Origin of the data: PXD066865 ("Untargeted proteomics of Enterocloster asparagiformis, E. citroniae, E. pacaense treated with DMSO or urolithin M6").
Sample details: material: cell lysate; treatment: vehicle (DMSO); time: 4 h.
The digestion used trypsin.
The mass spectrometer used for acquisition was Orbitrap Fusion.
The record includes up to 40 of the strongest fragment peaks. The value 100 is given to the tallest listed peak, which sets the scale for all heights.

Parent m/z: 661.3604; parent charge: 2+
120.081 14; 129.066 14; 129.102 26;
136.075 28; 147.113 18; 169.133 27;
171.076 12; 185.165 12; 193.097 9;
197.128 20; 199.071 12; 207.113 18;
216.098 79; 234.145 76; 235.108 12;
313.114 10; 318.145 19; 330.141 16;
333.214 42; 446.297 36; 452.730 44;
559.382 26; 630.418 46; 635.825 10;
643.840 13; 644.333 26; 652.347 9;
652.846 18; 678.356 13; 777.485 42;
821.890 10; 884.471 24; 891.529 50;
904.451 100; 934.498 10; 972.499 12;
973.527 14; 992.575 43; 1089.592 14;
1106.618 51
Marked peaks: 147.113 is y1 +K; 234.145 is y2 +S; 333.214 is y3 +V; 446.297 is y4 +L; 559.382 is y5 +L; 630.418 is y6 +A; 777.485 is y7 +F; 891.529 is y8 +N; 992.575 is y9 +T; 1106.618 is y10 +N; 216.098 is b2 +TN; 330.141 is b3 +N; 129.102 is y1-H2O; 1089.592 is y10-NH3; 199.071 is b2-NH3; 313.114 is b3-NH3; 652.846 is prec-NH3^2; 120.081 is immonium F
Top candidate: TNNTNFALLVSK
Posterior probability: 99%
Not ruled out: none close
Chemical formula: C58H96N16O19; Precursor error: +1.9 ppm; Share of listed intensity explained: 57%; Measured neutral mass: 1320.706 Da